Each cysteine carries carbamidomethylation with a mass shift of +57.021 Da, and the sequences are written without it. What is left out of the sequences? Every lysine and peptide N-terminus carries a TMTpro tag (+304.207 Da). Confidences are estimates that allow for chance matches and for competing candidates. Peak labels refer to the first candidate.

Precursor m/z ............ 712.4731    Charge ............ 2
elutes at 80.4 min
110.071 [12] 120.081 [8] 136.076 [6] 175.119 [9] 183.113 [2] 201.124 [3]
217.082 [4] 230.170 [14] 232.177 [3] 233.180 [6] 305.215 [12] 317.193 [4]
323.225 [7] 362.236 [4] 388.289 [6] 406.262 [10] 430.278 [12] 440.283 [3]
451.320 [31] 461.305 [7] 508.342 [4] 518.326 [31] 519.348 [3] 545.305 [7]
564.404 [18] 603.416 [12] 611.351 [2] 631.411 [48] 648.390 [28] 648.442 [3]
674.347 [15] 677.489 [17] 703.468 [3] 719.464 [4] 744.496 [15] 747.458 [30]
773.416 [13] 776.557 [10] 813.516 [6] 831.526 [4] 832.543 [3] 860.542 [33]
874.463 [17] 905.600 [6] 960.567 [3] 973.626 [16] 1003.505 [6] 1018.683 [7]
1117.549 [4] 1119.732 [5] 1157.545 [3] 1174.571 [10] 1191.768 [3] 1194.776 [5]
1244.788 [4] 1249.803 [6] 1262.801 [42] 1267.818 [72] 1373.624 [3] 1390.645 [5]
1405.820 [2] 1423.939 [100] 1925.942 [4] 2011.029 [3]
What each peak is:
y1: 451.320
y2: 564.404
y3: 677.489
y4: 776.557
y5: 905.600
y6: 1018.683
b1: 406.262
b2: 519.348
b3: 648.390
b4: 747.458
b5: 860.542
b6: 973.626
a4: 719.464
a5: 832.543
precursor-18^2: 703.468
precursor: 1423.939
cleaved tag: 305.215
Sequences that fit:
#1 TLEVLLK (confidence 99%)
Modifications: only the fixed ones; Elemental formula: C54[13C]14H120N10[15N]4O17; Monoisotopic mass: 1422.9307 Da; Explained intensity: 42%; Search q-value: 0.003; Source protein: Spectrin repeat containing nuclear envelope protein 1 (Syne1, A0ABK0LEP2); Residues: 3737-3743; Protein's organism: Rattus norvegicus; Neutral mass: 1422.932 Da; Stretches of unproven order: none

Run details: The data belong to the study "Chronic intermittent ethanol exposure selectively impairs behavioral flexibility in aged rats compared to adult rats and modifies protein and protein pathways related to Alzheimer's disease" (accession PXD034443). Taxonomy: Rattus norvegicus. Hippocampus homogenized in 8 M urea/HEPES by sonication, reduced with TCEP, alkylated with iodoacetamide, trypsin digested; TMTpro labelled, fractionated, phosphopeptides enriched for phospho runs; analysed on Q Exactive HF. Sample conditions: material: hippocampus; time: young adult (8 weeks old at start); tmt mix: ethanol gavage and water gavage rats; fraction: 14. The digesting enzyme was trypsin. Analysis was carried out on Q Exactive HF.